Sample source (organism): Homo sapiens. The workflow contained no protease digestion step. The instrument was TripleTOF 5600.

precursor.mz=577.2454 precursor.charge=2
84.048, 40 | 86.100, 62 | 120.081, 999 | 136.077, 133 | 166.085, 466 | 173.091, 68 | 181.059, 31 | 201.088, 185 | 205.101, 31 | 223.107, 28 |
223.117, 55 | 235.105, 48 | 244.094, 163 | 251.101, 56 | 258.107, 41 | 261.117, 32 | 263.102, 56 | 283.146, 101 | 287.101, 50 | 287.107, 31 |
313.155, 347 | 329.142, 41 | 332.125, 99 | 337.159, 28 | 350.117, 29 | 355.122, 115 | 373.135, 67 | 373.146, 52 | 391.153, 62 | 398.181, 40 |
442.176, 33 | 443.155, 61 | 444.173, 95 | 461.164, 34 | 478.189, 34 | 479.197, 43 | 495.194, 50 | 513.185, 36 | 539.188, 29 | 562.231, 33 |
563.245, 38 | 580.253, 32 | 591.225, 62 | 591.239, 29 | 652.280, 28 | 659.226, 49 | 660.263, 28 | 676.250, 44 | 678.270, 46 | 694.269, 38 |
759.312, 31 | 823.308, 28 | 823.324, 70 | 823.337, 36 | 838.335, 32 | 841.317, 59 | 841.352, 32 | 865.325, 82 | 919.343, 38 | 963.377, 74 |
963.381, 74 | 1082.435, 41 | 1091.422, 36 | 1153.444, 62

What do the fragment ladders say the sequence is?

A neutral mass of 1152.476 Da follows from the precursor at m/z 577.2454 with charge 2+.

The y ladder begins at 19.018 (water plus a proton) and is read from the C-terminus:
y1 166.085: +147.067 = F
y2 313.155: +147.070 = F
y4 563.245: +250.090 = a gap that fits C + F, or S + Y (order open)
y(n) 1082.435: +519.190 = a gap that this step does not resolve
Subtract the last y ion from the whole peptide (MH+): 71.05 = A

Start at 1.007 (a proton) and follow the b series from the N-terminus:
b2 201.088: +200.081 = a gap that fits A + E, or C + P (order open)
b3 329.142: +128.054 = Q
b4 444.173: +115.031 = D
b5 591.239: +147.066 = F
b6 678.270: +87.031 = S
b7 841.352: +163.082 = Y
Last b ion to whole peptide (MH+, less water): 294.12 = a gap that fits F + F, or F + M(+15.99), or M + Y (order open)

From b 201.088, y 1082.435 and the neutral mass: 129.03 = E

The peptide in the match is AEQDFSYFF, at 1152.476 Da by calculation.

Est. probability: 99%
Fragment ions: 120.081 imm. F; 166.085 y1; 313.155 y2; 201.088 b2; 244.094 internal QD; 136.077 imm. Y; 355.122 internal EQD-H2O; 444.173 b4; 823.324 b7-H2O; 173.091 a2; 373.135 internal EQD; 263.102 internal DF; 251.101 internal SY; 235.105 internal FS; 678.270 b6; 329.142 b3; 1082.435 y8; 258.107 internal EQ; 563.245 y4; 478.189 internal QDFS; 841.352 b7; 591.239 b5; 223.107 internal SY-CO; 660.263 b6-H2O